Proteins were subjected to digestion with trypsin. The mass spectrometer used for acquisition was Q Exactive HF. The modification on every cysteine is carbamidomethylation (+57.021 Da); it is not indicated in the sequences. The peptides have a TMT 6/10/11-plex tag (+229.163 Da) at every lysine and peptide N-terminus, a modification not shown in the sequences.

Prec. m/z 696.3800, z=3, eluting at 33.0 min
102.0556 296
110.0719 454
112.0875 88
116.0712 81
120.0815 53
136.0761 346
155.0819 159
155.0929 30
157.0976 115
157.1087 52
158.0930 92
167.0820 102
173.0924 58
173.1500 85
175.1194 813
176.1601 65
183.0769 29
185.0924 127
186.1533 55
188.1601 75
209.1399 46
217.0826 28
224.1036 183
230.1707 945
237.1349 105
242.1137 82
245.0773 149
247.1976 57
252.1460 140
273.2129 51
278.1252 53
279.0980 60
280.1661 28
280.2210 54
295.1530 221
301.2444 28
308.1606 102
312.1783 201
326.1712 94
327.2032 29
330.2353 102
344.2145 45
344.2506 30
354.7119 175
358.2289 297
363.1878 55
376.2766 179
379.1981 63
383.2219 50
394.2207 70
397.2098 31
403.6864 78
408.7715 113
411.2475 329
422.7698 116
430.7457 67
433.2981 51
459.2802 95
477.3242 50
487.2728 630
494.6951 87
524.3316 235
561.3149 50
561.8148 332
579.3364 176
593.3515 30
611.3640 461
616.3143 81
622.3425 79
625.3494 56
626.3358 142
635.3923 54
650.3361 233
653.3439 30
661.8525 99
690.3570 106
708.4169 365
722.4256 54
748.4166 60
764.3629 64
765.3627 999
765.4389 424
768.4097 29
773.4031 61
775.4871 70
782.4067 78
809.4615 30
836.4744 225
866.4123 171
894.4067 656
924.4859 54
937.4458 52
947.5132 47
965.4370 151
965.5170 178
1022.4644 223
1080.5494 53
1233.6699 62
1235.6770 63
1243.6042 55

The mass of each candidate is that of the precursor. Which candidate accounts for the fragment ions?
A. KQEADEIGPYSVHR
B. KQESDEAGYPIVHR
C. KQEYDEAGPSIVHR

Option: C; peptide: KQEYDEAGPSIVHR. Matches (b and y ions) = 5 for A, 7 for B and 18 for C.

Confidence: 95%
Labelled peaks: {"230.17": "cleaved tag", "175.12": "y1", "611.36": "y5", "110.07": "Imm-H", "765.44": "y7", "708.42": "y6", "136.08": "Imm-Y", "561.81": "b5^2", "411.25": "y3", "102.06": "Imm-E", "524.33": "y4", "836.47": "y8", "295.15": "y2-17", "312.18": "y2", "224.10": "internal GPS-18", "965.52": "y9", "354.71": "y6^2", "626.34": "b6^2", "422.77": "b3^2", "661.85": "b7^2", "158.09": "y1-17", "112.09": "Imm-R-17", "242.11": "internal GPS", "782.41": "b10^2", "394.22": "y3-17", "773.40": "b10-18^2", "748.42": "y7-17", "1243.60": "y11", "1080.55": "y10", "157.11": "y1-18", "383.22": "y7^2", "947.51": "y9-18", "593.35": "y5-18", "653.34": "b7-17^2"}